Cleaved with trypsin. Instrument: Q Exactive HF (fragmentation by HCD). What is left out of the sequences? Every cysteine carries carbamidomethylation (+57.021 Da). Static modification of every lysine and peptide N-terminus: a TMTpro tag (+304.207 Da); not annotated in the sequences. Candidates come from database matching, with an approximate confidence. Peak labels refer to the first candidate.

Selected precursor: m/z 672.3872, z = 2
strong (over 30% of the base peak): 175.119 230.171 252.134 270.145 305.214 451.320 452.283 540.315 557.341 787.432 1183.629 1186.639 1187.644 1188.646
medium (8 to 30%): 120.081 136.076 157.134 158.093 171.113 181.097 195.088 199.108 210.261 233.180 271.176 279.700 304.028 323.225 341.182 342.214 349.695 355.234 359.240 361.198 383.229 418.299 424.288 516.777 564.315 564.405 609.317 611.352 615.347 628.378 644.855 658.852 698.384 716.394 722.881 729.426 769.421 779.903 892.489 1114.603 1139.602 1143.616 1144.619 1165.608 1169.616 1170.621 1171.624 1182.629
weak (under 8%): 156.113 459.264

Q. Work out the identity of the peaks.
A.
m/z 120.081: immonium F
m/z 136.076: immonium Y
m/z 158.093: y1-NH3
m/z 175.119: y1
m/z 252.134: internal TAP-H2O
m/z 270.145: internal TAP
m/z 271.176: y2-NH3
m/z 305.214: tag ion
m/z 341.182: internal APTA
m/z 342.214: y3-NH3
m/z 359.240: y3
m/z 383.229: internal PTAI
m/z 424.288: a1
m/z 452.283: b1
m/z 540.315: y5-NH3
m/z 557.341: y5
m/z 611.352: y6-NH3
m/z 615.347: b2
m/z 628.378: y6
m/z 698.384: b3-H2O
m/z 716.394: b3
m/z 729.426: y7
m/z 769.421: b4-H2O
m/z 787.432: b4
m/z 892.489: y8

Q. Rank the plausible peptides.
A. FYTAPTAIR
Posterior probability: 0.99

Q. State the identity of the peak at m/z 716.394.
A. Ion: b3. m/z: 716.394. Corresponds to the first 3 residues (FYT), charge 1+.

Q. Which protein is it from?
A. Propionate--CoA ligase (Acss2, A0A8I6GJ11), residues 433 to 441.